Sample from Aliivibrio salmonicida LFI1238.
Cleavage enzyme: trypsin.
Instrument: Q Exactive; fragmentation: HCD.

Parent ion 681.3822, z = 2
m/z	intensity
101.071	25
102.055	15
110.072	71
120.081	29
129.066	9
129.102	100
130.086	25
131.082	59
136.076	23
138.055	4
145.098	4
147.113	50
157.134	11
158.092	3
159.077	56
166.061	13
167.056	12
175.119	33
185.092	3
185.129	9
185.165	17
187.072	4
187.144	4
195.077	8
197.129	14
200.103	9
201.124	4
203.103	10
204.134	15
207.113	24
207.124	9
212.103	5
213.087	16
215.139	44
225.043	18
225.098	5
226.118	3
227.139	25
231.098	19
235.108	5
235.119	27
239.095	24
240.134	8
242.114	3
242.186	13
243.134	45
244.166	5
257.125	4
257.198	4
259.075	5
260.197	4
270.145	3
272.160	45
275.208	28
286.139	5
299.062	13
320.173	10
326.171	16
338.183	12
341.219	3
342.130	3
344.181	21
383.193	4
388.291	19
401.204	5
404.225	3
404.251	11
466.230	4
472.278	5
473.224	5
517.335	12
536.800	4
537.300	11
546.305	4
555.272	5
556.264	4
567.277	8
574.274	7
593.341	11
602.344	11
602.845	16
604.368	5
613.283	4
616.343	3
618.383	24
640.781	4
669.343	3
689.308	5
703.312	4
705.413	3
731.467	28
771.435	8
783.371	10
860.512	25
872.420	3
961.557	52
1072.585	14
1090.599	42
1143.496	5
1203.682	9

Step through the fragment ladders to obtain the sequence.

The precursor has m/z 681.3822 and charge 2+, which gives a neutral mass of 1360.750 Da.

With water plus a proton (19.018) as the starting point, the y ladder from the C-terminus reads:
y1 147.113: +128.095 = K
y2 275.208: +128.095 = K
y3 388.291: +113.083 = L/I
y4 517.335: +129.044 = E
y5 618.383: +101.048 = T
y6 731.467: +113.084 = L/I
y7 860.512: +129.045 = E
y8 961.557: +101.045 = T
y9 1090.599: +129.042 = E
y10 1203.682: +113.083 = L/I
Spacing between the final y ion and MH+: 158.08 = a gap, perhaps A + S, or G + T

The b ions, taken from the N-terminus, build up from a proton (1.007):
b2 159.077: +158.070 = a gap, perhaps A + S, or G + T
b3 272.160: +113.083 = L/I
b4 401.204: +129.044 = E

Putting the steps together: <158.070>LETELTELKK. This is not a full sequence. Leu and Ile weigh the same, so both are written L.

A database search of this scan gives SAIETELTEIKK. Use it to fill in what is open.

- SA: calculated 158.069, observed 158.070
Calculated mass 1360.745 Da; observed 1360.750 Da.

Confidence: confident
Interpreted peaks:
- y1, 147.113
- y2, 275.208
- y3, 388.291
- y4, 517.335
- y5, 618.383
- y6, 731.467
- y7, 860.512
- y8, 961.557
- y9, 1090.599
- y10, 1203.682
- y10(2+), 602.344
- b2, 159.077
- b3, 272.160
- b4, 401.204
- y1-H2O, 129.102
- y1-NH3, 130.086
- y2-H2O, 257.198
- y8-H2O(2+), 472.278
- y9-H2O, 1072.585
- y9-H2O(2+), 536.800
- y10-H2O(2+), 593.341
- b4-H2O, 383.193
- b6-H2O, 613.283
- a2, 131.082
- a3, 244.166
- int. IET-H2O, 326.171
- int. IET, 344.181
- int. IETE, 473.224
- Imm-E, 102.055
- y10(2+) iso1, 602.845